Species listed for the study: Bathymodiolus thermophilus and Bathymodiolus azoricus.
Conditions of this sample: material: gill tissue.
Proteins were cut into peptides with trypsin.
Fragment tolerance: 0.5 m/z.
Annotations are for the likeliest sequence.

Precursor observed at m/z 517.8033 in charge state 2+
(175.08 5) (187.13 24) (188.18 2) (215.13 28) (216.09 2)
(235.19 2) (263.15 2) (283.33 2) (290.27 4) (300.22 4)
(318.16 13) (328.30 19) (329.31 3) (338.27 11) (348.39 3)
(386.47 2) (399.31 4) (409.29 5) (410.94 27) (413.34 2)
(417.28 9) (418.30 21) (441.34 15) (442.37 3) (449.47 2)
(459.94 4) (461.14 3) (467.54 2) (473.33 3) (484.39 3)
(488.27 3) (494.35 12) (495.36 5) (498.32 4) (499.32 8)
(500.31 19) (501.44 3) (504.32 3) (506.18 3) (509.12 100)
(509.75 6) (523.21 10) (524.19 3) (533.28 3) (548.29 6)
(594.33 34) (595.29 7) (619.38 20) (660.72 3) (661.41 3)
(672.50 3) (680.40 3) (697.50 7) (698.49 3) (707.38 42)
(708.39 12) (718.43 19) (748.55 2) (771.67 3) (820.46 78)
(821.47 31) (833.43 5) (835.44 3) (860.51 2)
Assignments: y1 +R (175.08); y2 +Y (338.27); y3 +A (409.29); y4 +N (523.21); y5 +A (594.33); y6 +L (707.38); y7 +I (820.46); y7^2 (410.94); b2 +TI (215.13); b3 +I (328.30); b4 +L (441.34); b7 +ANA (697.50); b8 +Y (860.51); b5-H2O (494.35); b7-NH3 (680.40); a2 (187.13); a3 (300.22); a4 (413.34); a5 (484.39); p-H2O^2 (509.12); b4 iso1 (442.37); b5-H2O iso1 (495.36); y4 iso1 (524.19); y5 iso1 (595.29); b7 iso1 (698.49); y6 iso1 (708.39); y7 iso1 (821.47)
Hits:
#1 TIILANAYR, probability 99%
Chemical formula: C47H79N13O13
Theoretical neutral mass: 1033.5920 Da
Precursor mass error: +0.0 ppm
Backbone bonds with an ion: 7 of 8
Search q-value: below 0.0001
Order taken from the database: T1-I2